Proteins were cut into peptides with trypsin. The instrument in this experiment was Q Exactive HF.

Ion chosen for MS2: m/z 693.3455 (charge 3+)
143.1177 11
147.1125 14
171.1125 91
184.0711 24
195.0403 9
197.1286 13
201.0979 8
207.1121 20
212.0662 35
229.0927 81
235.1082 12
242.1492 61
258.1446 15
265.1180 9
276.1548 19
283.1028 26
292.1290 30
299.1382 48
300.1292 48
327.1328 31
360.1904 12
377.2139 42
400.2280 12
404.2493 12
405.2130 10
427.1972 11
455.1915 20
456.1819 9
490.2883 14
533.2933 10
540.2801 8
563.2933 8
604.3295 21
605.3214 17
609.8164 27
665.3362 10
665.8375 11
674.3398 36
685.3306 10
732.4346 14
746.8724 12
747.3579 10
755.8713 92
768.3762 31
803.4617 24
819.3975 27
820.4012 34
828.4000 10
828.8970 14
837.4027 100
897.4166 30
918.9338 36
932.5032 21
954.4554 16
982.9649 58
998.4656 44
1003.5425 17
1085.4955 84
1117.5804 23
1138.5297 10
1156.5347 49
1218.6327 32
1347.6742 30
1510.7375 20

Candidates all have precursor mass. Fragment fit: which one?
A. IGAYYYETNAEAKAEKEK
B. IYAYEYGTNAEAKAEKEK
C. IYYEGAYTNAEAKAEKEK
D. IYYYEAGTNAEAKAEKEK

Result: A, IGAYYYETNAEAKAEKEK. Number of matched b and y ions: 22 for A, 13 for B, 13 for C and 13 for D.

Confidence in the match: 0.90
Annotation:
147.1125	y1+
276.1548	y2+
404.2493	y3+
533.2933	y4+
604.3295	y5+
803.4617	y7+
932.5032	y8+
1003.5425	y9+
1117.5804	y10+
1218.6327	y11+
609.8164	y11++
1347.6742	y12+
674.3398	y12++
1510.7375	y13+
755.8713	y13++
837.4027	y14++
918.9338	y15++
954.4554	y16++
982.9649	y17++
171.1125	b2+
242.1492	b3+
405.2130	b4+
258.1446	y2-H2O+
665.3362	y12-H2O++
746.8724	y13-H2O++
747.3579	y13-NH3++
828.4000	y14-H2O++
143.1177	a2+
207.1121	internal AY-CO
235.1082	internal AY
292.1290	internal GAY
299.1382	internal YY-CO
327.1328	internal YY
455.1915	internal GAYY
665.8375	y12-H2O++ 13C
828.8970	y14-H2O++ 13C
Probable second peptide in the scan: NNASTEYDLTEK, 2+, precursor 692.82. Ions: b2+ 229.0927, b3+ 300.1292, y4+ 490.2883, y6+ 768.3762, y7+ 897.4166, y8+ 998.4656, y9+ 1085.4955, y10+ 1156.5347